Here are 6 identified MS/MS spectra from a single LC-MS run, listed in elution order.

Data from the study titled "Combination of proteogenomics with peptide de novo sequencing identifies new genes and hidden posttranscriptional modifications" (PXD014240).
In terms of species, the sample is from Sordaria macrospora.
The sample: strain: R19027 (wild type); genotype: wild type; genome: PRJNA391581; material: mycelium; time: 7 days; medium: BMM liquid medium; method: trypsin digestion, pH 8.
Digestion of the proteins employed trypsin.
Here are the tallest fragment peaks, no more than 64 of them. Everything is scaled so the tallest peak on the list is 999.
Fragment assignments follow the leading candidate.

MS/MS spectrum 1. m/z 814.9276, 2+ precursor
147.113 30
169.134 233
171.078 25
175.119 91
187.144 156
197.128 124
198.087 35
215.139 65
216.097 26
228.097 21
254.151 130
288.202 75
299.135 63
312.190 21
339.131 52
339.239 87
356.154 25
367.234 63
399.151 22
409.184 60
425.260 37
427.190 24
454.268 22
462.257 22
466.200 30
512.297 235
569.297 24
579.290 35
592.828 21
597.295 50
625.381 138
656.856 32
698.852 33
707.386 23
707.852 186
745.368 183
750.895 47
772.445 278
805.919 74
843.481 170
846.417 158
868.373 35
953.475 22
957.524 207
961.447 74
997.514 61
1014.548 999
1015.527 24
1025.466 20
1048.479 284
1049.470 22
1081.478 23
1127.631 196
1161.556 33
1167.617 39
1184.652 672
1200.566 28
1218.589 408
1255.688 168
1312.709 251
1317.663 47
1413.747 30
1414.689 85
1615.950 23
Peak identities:
175.119: y1 +R
288.202: y2 +I
425.260: y3 +H
512.297: y4 +S
625.381: y5 +L
772.445: y6 +F
843.481: y7 +A
957.524: y8 +N
1014.548: y9 +G
1127.631: y10 +L
1184.652: y11 +G
592.828: y11++
1255.688: y12 +A
1312.709: y13 +G
656.856: y13++
1413.747: y14 +T
707.386: y14++
750.895: y15++ +S
216.097: b3 +GAS
997.514: y9-NH3
1167.617: y11-NH3
198.087: b3-H2O
299.135: b4-H2O
356.154: b5-H2O
427.190: b6-H2O
597.295: b8-H2O
805.919: precursor-H2O++
Rank 1: GASTGAGLGNAFLSHIR (near certain)
Error: -1.5 ppm; Cleavages seen: 15 of 16; Protein: Obg-like ATPase 1 (SMACR_04940, A0A8S8ZFH1); Organism: Sordaria macrospora
Probably co-isolated: TLPVGLSDTPGEDTVK [z=2] - y1 147.113, b2 215.139, b3 312.190, y4 462.257, y7 745.368, y8 846.417, y9 961.447, y10 1048.479, y11 1161.556, y12 1218.589

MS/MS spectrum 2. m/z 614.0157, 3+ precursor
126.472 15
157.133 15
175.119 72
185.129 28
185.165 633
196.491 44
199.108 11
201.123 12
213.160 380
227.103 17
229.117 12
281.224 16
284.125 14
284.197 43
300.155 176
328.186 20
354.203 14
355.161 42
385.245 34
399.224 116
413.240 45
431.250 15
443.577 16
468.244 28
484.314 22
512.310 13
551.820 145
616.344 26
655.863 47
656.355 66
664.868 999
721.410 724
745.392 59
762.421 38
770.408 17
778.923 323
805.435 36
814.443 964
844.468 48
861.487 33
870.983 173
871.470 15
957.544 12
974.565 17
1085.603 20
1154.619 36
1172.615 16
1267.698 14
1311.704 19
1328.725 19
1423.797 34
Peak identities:
175.119: y1 +R
762.421: y7
861.487: y8 +V
431.250: y8++
974.565: y9 +I
551.820: y11++ +GA
616.344: y12++ +E
1328.725: y13 +P
664.868: y13++
721.410: y14++ +L
778.923: y15++ +D
814.443: y16++ +A
870.983: y17++ +L
213.160: b2 +VL
284.197: b3 +A
399.224: b4 +D
512.310: b5 +L
745.392: y7-NH3
844.468: y8-NH3
957.544: y9-NH3
1085.603: y11-NH3
1311.704: y13-NH3
655.863: y13-H2O++
656.355: y13-NH3++
1423.797: y14-H2O
770.408: y15-NH3++
805.435: y16-H2O++
185.165: a2
484.314: a5
157.133: internal LA-CO
185.129: internal LA
199.108: internal PE-CO
201.123: internal DL-CO
227.103: internal PE
229.117: internal DL
284.125: internal PEG
300.155: internal LAD
355.161: internal PEGA
413.240: internal LADL
468.244: internal PEGAI
Rank 1: VLADLPEGAIVGTSSVRR (near certain)
Error: +2.1 ppm; Cleavages seen: 11 of 17; Protein: Porphobilinogen deaminase (SMACR_07975, A0A8S8ZMP3); Organism: Sordaria macrospora

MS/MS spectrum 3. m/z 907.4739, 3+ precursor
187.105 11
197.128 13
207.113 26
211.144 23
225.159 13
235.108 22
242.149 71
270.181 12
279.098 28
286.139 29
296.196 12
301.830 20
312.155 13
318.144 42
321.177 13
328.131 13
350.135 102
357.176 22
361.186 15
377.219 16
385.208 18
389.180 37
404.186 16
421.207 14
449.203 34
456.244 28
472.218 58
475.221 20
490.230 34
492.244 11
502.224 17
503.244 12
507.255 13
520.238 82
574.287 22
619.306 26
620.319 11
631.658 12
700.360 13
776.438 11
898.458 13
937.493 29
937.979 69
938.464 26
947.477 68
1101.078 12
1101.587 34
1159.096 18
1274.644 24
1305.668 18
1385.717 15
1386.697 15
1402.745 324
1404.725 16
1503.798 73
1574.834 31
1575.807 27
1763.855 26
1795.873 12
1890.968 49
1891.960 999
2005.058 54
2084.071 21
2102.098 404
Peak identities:
321.177: y3 +SSK
507.255: y4 +W
776.438: y6 +RL
1305.668: y11
1402.745: y12 +P
1503.798: y13 +T
1574.834: y14 +A
1891.960: y17 +PGY
2005.058: y18 +I
2102.098: y19 +P
1101.078: y20++ +V
242.149: b3 +AVA
520.238: b5 +YD
619.306: b6 +V
490.230: y4-NH3
1385.717: y12-NH3
937.493: y17-H2O++
937.979: y17-NH3++
502.224: b5-H2O
492.244: a5
197.128: internal VP
207.113: internal AY-CO
211.144: internal PI
235.108: internal AY
279.098: internal YD
286.139: internal TPS
312.155: internal DVP
318.144: internal PGY
350.135: internal AYD
357.176: internal ATPS
389.180: internal PGYA
449.203: internal VAYD
Rank 1: AVAYDVPIPGYATPSTNNLRLWSSK (near certain)
Error: +1.1 ppm; Cleavages seen: 12 of 24; Protein: Alpha-1,4 glucan phosphorylase (SMACR_09126, A0A8S8ZGG3); Organism: Sordaria macrospora

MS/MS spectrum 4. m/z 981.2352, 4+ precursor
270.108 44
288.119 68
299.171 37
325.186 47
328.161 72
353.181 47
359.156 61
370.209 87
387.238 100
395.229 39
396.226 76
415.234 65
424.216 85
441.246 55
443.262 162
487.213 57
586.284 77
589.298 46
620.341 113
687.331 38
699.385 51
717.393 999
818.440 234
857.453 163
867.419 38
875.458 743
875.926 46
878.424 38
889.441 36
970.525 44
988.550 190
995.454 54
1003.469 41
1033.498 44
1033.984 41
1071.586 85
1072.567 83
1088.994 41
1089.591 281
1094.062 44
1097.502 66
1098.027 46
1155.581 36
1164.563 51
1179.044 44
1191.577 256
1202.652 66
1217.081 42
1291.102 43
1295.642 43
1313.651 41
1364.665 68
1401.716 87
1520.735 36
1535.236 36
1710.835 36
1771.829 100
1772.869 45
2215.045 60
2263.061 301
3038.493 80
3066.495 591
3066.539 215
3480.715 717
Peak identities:
395.229: y3 +TFK
620.341: y5 +PQ
717.393: y6 +P
818.440: y7 +T
875.458: y8 +G
988.550: y9 +L
1089.591: y10 +T
288.119: b3 +ATD
359.156: b4 +A
487.213: b5 +Q
586.284: b6 +V
687.331: b7 +T
995.454: b10 +GNH
1191.577: b12 +PV
1401.716: b14 +PI
1033.498: b20++
1179.044: b22++ +QY
699.385: y6-H2O
857.453: y8-H2O
1071.586: y10-H2O
1072.567: y10-NH3
270.108: b3-H2O
299.171: internal AQV
353.181: internal GTPP
424.216: internal TPPQ
Rank 1: ATDAQVTGNHPVPISNFMNAQYFSEITLGTPPQTFK (near certain)
Error: +1.9 ppm; Cleavages seen: 17 of 35; Protein: Peptidase A1 domain-containing protein (SMACR_03712, A0A8S8ZYK3); Organism: Sordaria macrospora

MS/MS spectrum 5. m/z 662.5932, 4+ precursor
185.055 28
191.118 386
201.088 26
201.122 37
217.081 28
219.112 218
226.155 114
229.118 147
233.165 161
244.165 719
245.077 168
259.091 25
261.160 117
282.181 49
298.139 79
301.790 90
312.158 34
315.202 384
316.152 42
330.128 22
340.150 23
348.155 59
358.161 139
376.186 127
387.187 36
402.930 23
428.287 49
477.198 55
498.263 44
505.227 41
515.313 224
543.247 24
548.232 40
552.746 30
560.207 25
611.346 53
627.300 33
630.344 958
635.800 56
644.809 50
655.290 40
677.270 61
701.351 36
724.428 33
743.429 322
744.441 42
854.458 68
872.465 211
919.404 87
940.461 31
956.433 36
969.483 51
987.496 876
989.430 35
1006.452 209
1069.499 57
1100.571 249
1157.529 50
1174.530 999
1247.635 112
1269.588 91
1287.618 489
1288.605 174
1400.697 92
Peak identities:
244.165: y2 +PK
315.202: y3 +A
428.287: y4 +I
515.313: y5 +S
630.344: y6 +D
743.429: y7 +I
872.465: y8 +E
987.496: y9 +D
1100.571: y10 +I
1247.635: y11 +F
219.112: b2 +AF
348.155: b3 +E
477.198: b4 +E
548.232: b5 +A
677.270: b6 +E
919.404: b8 +KN
1006.452: b9 +S
1174.530: b11 +PA
1287.618: b12 +I
1400.697: b13 +I
226.155: y2-H2O
854.458: y8-H2O
969.483: y9-H2O
989.430: b9-NH3
543.247: b10-H2O++
1157.529: b11-NH3
1269.588: b12-H2O
635.800: b12-NH3++
191.118: a2
201.088: internal EA
201.122: internal SI
217.081: internal DE-CO
229.118: internal ID
233.165: internal IF-CO
245.077: internal DE
259.091: internal EE
261.160: internal IF
282.181: internal PAI
330.128: internal EEA
340.150: internal IDE-H2O
358.161: internal IDE
376.186: internal FID
387.187: internal DSIA
505.227: internal FIDE
Rank 1: AFEEAEKNSPAIIFIDEIDSIAPK (near certain)
Error: +0.3 ppm; Cleavages seen: 19 of 23; Protein: CDC48 protein (SMACR_00109, A0A8S8ZNS3); Organism: Sordaria macrospora

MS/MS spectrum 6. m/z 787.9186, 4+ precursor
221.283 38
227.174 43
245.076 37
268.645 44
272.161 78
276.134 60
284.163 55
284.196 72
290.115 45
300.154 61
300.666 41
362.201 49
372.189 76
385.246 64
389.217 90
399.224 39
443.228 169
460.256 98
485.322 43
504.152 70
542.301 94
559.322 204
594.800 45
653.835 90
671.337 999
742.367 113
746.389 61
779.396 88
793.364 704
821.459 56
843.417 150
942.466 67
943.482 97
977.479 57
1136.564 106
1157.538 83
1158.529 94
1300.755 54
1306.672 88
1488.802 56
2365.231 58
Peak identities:
362.201: y3 +SQK
671.337: y6 +PPD
742.367: y7 +A
843.417: y8 +T
1136.564: y11 +GHV
1306.672: y13 +GI
653.835: y13++
276.134: b2 +QF
389.217: b3 +L
460.256: b4 +A
559.322: b5 +V
372.189: b3-NH3
443.228: b4-NH3
542.301: b5-NH3
1157.538: b11-H2O
1158.529: b11-NH3
227.174: internal LL
245.076: internal DE
272.161: internal TGL
284.196: internal LAV
385.246: internal TGLL
Rank 1: QFLAVIGDEDSVTGLLLAGIGHVTAPPDSQK (very likely)
Error: +0.0 ppm; Cleavages seen: 10 of 30; Protein: V-type proton ATPase subunit F (SMACR_01757, A0A8S9A406); Organism: Sordaria macrospora